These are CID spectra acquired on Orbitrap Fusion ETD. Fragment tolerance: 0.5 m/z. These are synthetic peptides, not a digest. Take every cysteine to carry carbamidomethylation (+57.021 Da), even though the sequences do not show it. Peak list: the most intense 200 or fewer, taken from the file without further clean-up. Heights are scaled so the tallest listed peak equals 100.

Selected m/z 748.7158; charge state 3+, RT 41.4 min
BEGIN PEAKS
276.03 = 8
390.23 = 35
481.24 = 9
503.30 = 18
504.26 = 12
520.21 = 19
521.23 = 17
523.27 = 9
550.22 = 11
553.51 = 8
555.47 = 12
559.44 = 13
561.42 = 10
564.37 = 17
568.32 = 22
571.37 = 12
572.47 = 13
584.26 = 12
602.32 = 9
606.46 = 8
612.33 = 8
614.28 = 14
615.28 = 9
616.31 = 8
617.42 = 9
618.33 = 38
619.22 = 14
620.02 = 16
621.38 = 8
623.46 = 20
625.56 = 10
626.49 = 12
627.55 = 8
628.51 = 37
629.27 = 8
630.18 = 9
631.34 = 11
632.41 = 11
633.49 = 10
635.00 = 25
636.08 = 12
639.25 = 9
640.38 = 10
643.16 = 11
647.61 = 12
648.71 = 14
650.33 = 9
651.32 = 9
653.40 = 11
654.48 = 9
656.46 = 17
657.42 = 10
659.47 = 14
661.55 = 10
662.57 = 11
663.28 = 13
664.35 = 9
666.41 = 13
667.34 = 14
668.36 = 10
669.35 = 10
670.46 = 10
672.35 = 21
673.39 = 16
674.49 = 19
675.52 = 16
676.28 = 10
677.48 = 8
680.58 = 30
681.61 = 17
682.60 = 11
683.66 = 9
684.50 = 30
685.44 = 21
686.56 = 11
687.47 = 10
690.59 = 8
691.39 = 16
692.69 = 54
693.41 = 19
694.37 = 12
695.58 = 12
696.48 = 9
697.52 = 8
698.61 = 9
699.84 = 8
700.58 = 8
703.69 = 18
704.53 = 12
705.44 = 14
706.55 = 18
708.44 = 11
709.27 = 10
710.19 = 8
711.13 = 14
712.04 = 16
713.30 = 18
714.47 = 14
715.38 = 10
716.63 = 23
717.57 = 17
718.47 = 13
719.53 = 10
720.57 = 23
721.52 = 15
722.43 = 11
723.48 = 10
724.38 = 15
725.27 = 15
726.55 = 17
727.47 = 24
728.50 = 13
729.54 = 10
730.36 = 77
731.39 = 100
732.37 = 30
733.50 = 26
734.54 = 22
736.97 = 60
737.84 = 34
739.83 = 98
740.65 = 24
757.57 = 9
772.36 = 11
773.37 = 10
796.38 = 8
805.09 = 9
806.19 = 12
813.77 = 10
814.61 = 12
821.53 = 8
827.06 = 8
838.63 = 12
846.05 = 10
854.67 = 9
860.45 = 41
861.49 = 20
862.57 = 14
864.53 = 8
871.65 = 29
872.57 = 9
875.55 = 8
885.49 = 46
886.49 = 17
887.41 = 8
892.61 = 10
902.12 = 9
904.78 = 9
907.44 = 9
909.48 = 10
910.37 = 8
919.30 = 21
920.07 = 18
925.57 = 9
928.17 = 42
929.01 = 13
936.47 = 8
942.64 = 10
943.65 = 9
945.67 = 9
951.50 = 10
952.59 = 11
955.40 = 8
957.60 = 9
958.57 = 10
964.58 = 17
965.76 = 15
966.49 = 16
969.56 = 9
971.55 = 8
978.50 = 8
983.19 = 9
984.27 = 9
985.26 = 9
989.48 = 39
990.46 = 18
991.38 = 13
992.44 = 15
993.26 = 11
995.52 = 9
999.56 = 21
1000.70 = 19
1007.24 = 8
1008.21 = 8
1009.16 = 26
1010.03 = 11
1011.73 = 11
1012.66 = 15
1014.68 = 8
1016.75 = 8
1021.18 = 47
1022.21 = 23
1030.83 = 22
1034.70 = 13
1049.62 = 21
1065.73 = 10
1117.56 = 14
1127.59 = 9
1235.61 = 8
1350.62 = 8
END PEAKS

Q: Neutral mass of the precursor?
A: 2243.126 Da; that is (m/z − 1.00728) times 3.

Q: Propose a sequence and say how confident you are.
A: VFTHSSLLNQQEEIDIWGK - secure, 99%

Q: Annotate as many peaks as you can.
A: 731.39: y6, 736.97: y12++, 692.69: b12++, 1021.18: b17++, 885.49: b8, 928.17: b16++, 860.45: y7, 989.48: y8, 618.33: y5, 628.51: b11++, 390.23: y3, 732.37: y6 13C, 999.56: b9 or y17++, 1049.62: b18++, 861.49: y7 13C, 623.46: y10++, 990.46: y8 13C, 503.30: y4, 564.37: b10++, 886.49: b8 13C, 1117.56: y9, 619.22: y5 13C, 559.44: y9++, 772.36: b7, 1127.59: b10, 757.57: b13++

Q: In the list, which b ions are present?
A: b7, b8, b10, b11, b12, b13, b16, b17 and b18.

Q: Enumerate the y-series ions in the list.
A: y3, y4, y5, y6, y7, y8, y9, y10 and y12.